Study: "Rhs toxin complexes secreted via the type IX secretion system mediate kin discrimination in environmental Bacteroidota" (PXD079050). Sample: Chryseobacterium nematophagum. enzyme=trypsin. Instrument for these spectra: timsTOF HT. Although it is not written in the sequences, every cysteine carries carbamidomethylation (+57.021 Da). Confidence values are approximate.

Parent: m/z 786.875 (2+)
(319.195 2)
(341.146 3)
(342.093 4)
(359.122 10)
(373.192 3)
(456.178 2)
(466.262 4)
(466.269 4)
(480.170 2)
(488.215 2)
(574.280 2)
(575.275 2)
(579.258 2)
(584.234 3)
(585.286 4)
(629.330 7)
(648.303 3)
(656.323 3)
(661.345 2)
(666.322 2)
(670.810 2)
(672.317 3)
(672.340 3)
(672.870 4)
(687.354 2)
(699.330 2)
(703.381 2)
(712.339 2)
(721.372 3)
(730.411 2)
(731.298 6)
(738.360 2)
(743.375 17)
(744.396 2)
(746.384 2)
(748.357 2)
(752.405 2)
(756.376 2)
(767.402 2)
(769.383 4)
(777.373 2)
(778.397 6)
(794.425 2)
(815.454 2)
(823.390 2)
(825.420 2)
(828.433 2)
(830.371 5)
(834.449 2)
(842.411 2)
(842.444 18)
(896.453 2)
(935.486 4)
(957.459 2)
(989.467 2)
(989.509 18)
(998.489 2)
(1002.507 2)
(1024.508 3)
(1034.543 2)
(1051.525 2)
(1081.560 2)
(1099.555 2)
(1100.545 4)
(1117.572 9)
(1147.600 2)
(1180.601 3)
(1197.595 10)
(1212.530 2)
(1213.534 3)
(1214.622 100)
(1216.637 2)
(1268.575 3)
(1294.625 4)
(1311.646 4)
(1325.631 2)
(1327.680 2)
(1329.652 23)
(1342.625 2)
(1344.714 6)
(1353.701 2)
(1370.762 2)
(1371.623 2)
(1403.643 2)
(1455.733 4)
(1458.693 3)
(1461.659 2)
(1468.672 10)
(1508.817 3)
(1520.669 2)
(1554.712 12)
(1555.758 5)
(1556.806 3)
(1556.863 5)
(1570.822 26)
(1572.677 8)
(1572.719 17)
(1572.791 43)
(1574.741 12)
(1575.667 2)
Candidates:
1. NEDPQFVNYFTAK	0.99
Elemental formula: C72H101N17O23
Explained intensity: 46%
Backbone bonds with an ion: 10 of 12
Neutral mass: 1571.735 Da
Order not shown by the fragments: T11-K13
Fragment annotation:
1214.622 → y10
1329.652 → y11
989.509 → y8
842.444 → y7
743.375 → y6
359.122 → b3
1197.595 → y10-NH3
1117.572 → y9
629.330 → y5
731.298 → b6
830.371 → b7
1311.646 → y11-H2O
342.093 → b3-NH3
1100.545 → y9-NH3
466.269 → y4
656.323 → y11-H2O²⁺
584.234 → b5
341.146 → internal-DPQ
1458.693 → y12
319.195 → y3
488.215 → internal-DPQF
1099.555 → y9-H2O
825.420 → y7-NH3
456.178 → b4